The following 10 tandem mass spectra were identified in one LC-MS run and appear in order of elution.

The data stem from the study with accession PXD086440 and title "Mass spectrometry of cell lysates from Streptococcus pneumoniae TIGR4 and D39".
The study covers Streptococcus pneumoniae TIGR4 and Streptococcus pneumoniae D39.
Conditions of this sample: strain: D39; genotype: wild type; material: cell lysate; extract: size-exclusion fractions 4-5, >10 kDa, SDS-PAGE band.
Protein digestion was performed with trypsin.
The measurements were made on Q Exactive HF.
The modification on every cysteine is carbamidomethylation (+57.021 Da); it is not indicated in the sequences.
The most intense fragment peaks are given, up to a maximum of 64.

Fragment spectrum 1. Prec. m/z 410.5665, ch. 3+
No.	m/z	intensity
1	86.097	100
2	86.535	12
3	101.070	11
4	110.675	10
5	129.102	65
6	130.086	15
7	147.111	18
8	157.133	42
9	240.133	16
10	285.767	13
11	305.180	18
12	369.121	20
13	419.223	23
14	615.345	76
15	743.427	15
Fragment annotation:
- imm. L/I, 86.097
- imm. Q, 101.070
- y1-H2O, 129.102
- y1-NH3, 130.086
- y1, 147.111
- a2, 157.133
- y3, 305.180
- y4, 419.223
- b6, 615.345
- y7, 743.427
Leading candidate: LASSQKPVNTGK
Posterior probability: 90%
Other candidates: -
Precursor mass error: +0.1 ppm
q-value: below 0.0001
Order not fixed by the main ion series: L1-Q5, P7-V8, T10-G11

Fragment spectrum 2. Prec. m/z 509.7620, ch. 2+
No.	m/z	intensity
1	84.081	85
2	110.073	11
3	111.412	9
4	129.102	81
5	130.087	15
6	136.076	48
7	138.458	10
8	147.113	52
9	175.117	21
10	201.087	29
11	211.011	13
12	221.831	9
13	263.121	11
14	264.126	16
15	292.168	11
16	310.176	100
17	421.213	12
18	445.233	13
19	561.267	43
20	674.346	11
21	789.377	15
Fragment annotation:
- imm. K-NH3, 84.081
- y1, 175.117
- y5, 561.267
- y6, 674.346
- y7, 789.377
Leading candidate: KTDLPSSDR
Posterior probability: 90%
Other candidates: -
Precursor mass error: +0.4 ppm
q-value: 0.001
Order not fixed by the main ion series: K1-T2, P5-D8

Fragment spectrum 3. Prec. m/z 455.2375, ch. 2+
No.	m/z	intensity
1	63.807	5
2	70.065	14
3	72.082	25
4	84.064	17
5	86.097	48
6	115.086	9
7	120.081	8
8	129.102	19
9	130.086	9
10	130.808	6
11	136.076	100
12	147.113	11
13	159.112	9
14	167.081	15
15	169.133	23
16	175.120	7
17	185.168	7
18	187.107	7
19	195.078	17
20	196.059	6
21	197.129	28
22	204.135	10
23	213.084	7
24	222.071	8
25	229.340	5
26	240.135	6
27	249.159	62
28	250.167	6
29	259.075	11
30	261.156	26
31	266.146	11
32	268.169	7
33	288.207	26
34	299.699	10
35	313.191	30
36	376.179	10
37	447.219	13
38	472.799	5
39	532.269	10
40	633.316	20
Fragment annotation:
- imm. V, 72.082
- imm. L/I, 86.097
- y1-H2O, 129.102
- y1-NH3, 130.086
- imm. Y, 136.076
- y1, 147.113
- y2-NH3, 187.107
- y2, 204.135
- a2, 249.159
- y3, 261.156
- y4, 376.179
- y5, 447.219
- y7, 633.316
Leading candidate: YISVADGGK
Posterior probability: 99%
Other candidates: -
Precursor mass error: +0.1 ppm
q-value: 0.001
Order not fixed by the main ion series: Y1-I2, S3-V4

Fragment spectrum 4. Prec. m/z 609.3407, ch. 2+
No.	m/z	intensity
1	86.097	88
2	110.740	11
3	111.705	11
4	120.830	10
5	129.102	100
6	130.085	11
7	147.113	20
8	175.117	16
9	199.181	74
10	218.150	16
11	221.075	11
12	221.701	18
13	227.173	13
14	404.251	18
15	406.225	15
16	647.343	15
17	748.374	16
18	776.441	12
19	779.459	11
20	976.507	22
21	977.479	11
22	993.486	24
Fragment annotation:
- imm. L/I, 86.097
- y1-H2O, 129.102
- y1-NH3, 130.085
- y1, 147.113
- y2, 218.150
- y4, 406.225
- y10, 976.507
Leading candidate: KLAEEAGLSTAK
Posterior probability: 90%
Other candidates: -
Precursor mass error: +0.4 ppm
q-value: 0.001
Order not fixed by the main ion series: K1-L2, A3-L8, S9-T10

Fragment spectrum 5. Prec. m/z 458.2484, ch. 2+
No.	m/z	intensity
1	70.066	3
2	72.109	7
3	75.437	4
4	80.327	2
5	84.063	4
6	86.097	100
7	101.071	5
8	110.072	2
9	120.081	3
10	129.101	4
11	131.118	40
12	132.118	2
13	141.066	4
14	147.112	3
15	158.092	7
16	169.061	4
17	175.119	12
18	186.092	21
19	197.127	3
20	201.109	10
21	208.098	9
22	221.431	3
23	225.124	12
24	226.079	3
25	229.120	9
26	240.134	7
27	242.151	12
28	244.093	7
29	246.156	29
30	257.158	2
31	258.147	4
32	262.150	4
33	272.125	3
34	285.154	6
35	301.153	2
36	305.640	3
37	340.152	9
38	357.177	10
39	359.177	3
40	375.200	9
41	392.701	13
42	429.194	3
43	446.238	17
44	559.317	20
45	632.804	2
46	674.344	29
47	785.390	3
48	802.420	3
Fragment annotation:
- imm. L/I, 86.097
- imm. Q, 101.071
- y1-NH3, 158.092
- y1, 175.119
- b2-NH3, 225.124
- internal DL, 229.120
- b2, 242.151
- internal QD, 244.093
- y2, 246.156
- internal AEA, 272.125
- b3-NH3, 340.152
- b3, 357.177
- y3, 375.200
- y7-H2O++, 392.701
- y4, 446.238
- y5, 559.317
- y6, 674.344
- y7-NH3, 785.390
- y7, 802.420
Leading candidate: LQDLAEAR
Posterior probability: 99%
Other candidates: -
Precursor mass error: +0.1 ppm
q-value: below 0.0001
Order not fixed by the main ion series: none

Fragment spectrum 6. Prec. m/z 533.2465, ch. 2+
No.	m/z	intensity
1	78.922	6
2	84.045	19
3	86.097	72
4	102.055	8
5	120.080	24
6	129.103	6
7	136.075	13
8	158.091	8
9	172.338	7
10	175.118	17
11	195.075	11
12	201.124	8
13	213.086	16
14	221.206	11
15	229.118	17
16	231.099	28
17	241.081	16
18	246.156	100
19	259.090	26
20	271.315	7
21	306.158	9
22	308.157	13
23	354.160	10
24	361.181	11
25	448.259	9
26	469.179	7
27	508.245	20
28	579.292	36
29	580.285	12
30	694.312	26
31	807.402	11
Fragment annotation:
- imm. E-H2O, 84.045
- imm. L/I, 86.097
- a1, 102.055
- imm. F, 120.080
- y1-NH3, 158.091
- y1, 175.118
- internal LD-CO, 201.124
- internal LD, 229.118
- a2, 231.099
- b2-H2O, 241.081
- y2, 246.156
- b2, 259.090
- b3-H2O, 354.160
- y3, 361.181
- y4, 508.245
- y5, 579.292
- y6, 694.312
- y7, 807.402
Leading candidate: EELDAFDAR
Posterior probability: 99%
Other candidates: -
Precursor mass error: +0.9 ppm
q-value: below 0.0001
Order not fixed by the main ion series: none

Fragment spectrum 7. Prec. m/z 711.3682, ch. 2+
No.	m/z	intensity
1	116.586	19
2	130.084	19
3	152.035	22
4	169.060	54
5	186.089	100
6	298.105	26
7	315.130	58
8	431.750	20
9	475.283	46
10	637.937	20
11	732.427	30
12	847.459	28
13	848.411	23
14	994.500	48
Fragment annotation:
- b2-NH3, 169.060
- b2, 186.089
- b3-NH3, 298.105
- b3, 315.130
- y4, 475.283
- y7, 732.427
- y8, 847.459
Leading candidate: GQEIFDGTVSQLK
Posterior probability: 90%
Other candidates: -
Precursor mass error: +1.4 ppm
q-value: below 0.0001
Order not fixed by the main ion series: G1-Q2, I4-F5, G7-V9, S10-K13

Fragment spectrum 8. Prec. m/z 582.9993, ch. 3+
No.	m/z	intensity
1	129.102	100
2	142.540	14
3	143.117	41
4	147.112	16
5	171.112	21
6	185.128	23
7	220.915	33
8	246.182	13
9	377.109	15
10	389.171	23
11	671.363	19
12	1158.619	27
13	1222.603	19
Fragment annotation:
- y1-H2O, 129.102
- a2, 143.117
- y1, 147.112
- b2, 171.112
- y2, 246.182
- internal NM(+15.99)D, 377.109
- y10-CH4SO, 1158.619
- y10, 1222.603
Leading candidate: VALLKPYQVNM(+15.99)DLVK
Posterior probability: 90%
Other candidates: -
Precursor mass error: +0.6 ppm
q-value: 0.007
Order not fixed by the main ion series: V1-A2, L3-K5, P6-L13

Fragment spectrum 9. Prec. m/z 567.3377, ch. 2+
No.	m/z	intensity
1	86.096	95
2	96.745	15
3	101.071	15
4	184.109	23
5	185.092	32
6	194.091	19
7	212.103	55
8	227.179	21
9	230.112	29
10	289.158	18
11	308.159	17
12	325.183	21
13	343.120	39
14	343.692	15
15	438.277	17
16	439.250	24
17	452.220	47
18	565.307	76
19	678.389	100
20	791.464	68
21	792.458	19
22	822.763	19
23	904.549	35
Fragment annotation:
- imm. L/I, 86.096
- a1, 101.071
- b2-H2O, 212.103
- b2, 230.112
- y3, 289.158
- b3-H2O, 325.183
- b4-H2O, 438.277
- b4-NH3, 439.250
- y4, 452.220
- y5, 565.307
- y6, 678.389
- y7, 791.464
- y8, 904.549
Leading candidate: QTIILLYGGR
Posterior probability: 99%
Other candidates: -
Precursor mass error: +0.4 ppm
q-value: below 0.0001
Order not fixed by the main ion series: Q1-T2, G8-R10

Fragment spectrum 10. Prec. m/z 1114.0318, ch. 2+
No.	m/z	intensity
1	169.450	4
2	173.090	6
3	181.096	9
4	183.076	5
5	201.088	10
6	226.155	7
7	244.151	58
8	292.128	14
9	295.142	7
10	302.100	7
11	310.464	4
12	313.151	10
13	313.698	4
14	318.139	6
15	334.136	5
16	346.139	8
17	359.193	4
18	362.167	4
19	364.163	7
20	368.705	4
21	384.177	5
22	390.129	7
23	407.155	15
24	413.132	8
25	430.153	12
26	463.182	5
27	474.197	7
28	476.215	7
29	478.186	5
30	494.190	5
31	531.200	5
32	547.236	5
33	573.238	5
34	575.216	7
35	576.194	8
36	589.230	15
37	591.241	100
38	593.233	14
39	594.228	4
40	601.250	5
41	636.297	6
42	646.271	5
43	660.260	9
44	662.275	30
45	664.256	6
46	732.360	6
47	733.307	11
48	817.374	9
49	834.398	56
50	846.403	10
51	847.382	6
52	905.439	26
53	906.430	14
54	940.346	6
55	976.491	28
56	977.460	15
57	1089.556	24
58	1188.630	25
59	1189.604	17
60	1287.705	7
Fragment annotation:
- a2, 173.090
- b2-H2O, 183.076
- b2, 201.088
- y2-H2O, 226.155
- internal PTN-H2O, 295.142
- internal DAD, 302.100
- internal PTN, 313.151
- b3-H2O, 346.139
- y3, 359.193
- internal YQD, 407.155
- b4-H2O, 474.197
- internal PTNY, 476.215
- internal TNYD, 494.190
- b5-H2O, 589.230
- internal PTNYD, 591.241
- y5, 636.297
- b6-H2O, 660.260
- y7-NH3, 817.374
- y7, 834.398
- y8, 905.439
- y9, 976.491
- y10, 1089.556
- y11, 1188.630
- y12, 1287.705
Leading candidate: EAYQDADFVVIAAPTNYDPK
Posterior probability: 90%
Other candidates: -
Precursor mass error: +0.4 ppm
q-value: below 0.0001
Order not fixed by the main ion series: E1-A2, Y3-F8, P14-T15, N16-Y17, D18-K20